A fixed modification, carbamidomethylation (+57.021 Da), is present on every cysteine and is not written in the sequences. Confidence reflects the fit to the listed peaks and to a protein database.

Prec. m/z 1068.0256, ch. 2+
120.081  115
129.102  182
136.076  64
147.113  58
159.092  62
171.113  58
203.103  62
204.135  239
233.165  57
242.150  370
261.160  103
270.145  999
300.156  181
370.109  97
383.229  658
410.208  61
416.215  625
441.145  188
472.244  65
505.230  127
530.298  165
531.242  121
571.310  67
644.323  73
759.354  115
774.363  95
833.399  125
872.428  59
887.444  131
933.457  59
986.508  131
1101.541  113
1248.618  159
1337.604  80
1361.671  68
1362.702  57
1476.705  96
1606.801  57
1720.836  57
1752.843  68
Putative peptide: [Acetyl]-AGVLFEDIFDVKDIDPDGK (prob. 0.99)
Elemental formula: C97H147N21O33; Calculated mass: 2134.0470 Da; Mass error: -4.9 ppm; Explained intensity: 79%; Observed mass: 2134.037 Da; Order taken from the database: A1-V3, P16-D17
Peak assignments: imm(F) (120.081) | y1-H2O (129.102) | y1 (147.113) | y2 (204.135) | internal-LF-CO (233.165) | a3 (242.150) | internal-LF (261.160) | b3 (270.145) | b4 (383.229) | y4 (416.215) | internal-LFED (505.230) | b5 (530.298) | y5 (531.242) | y6 (644.323) | y7 (759.354) | b7 (774.363) | b8 (887.444) | y16++ (933.457) | y9 (986.508) | y10 (1101.541) | b11 (1248.618) | y12 (1361.671) | y13 (1476.705) | y15 (1752.843)

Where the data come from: Derived from Dreissena rostriformis bugensis. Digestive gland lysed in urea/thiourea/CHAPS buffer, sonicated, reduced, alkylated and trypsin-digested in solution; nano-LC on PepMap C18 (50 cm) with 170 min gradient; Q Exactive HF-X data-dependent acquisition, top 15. Experimental condition: material: digestive gland. The sample was digested using trypsin. For these measurements the instrument was Q Exactive HF-X.